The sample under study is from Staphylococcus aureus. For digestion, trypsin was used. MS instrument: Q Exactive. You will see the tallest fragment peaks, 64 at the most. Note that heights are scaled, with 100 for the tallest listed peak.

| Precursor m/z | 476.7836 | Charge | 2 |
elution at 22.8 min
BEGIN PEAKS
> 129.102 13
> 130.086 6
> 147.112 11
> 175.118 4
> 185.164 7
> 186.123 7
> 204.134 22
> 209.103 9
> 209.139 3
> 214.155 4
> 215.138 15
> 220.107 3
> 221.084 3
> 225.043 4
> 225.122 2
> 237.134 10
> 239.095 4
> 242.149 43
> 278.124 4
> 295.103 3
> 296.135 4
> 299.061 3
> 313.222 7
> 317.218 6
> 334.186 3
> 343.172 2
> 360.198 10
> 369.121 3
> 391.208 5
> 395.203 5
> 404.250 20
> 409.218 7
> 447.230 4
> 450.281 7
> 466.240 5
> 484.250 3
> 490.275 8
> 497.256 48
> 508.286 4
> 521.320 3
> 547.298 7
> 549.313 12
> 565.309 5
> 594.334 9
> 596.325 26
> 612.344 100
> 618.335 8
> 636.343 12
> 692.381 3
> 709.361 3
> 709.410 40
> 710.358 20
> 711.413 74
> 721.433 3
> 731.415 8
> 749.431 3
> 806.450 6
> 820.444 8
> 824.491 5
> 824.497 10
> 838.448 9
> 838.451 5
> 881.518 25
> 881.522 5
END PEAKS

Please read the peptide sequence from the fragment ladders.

Taking the precursor at m/z 476.7836 with its charge of 2+, we get a neutral mass of 951.553 Da.

y series, C-terminal residue first, counted from water plus a proton (19.018):
y1 147.112: +128.094 = K
y2 204.134: +57.022 = G
y3 317.218: +113.084 = L/I
y4 404.250: +87.032 = S
y6 612.344: +208.094 = perhaps A + H (order unknown)
y7 711.413: +99.069 = V
y8 824.497: +113.084 = L/I
y9 881.522: +57.025 = G
Beyond the last y ion, up to the whole peptide (MH+): 71.04 = A

The b ions, taken from the N-terminus, build up from a proton (1.007):
b 242.149: +241.142 = perhaps L/I + Q (order unknown)
b 549.313: +307.164 = an unread stretch
b 636.343: +87.030 = S
b 749.431: +113.088 = L/I
b 806.450: +57.019 = G
Spacing between the final b ion and MH+ minus water: 128.10 = K

Reading, N- to C-terminus: AGLV(208.094 Da)SLGK (unresolved stretches are given as masses). Read L as L or I.

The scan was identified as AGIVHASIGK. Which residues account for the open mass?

HA accounts for the 208.094 gap (calc. 208.096).
The peptide's calculated mass is 951.550 Da.

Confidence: 0.99
Fragment matches:
* 129.102 = y1-18
* 130.086 = y1-17
* 147.112 = y1
* 186.123 = y2-18
* 204.134 = y2
* 209.103 = internal-HA
* 209.139 = internal-VH-28
* 214.155 = a3
* 237.134 = internal-VH
* 242.149 = b3
* 278.124 = internal-HAS-18
* 296.135 = internal-HAS
* 317.218 = y3
* 395.203 = internal-VHAS
* 404.250 = y4
* 409.218 = internal-HASI
* 521.320 = a6
* 549.313 = b6
* 594.334 = y6-18
* 612.344 = y6
* 618.335 = b7-18
* 636.343 = b7
* 711.413 = y7
* 721.433 = a8
* 731.415 = b8-18
* 749.431 = b8
* 806.450 = b9
* 824.497 = y8
* 881.522 = y9
Probable co-eluting peptide: LELVHNAR (2+), giving y1 175.118, y3 360.198, y4 497.256, y5 596.325, y6 709.410, y7 838.451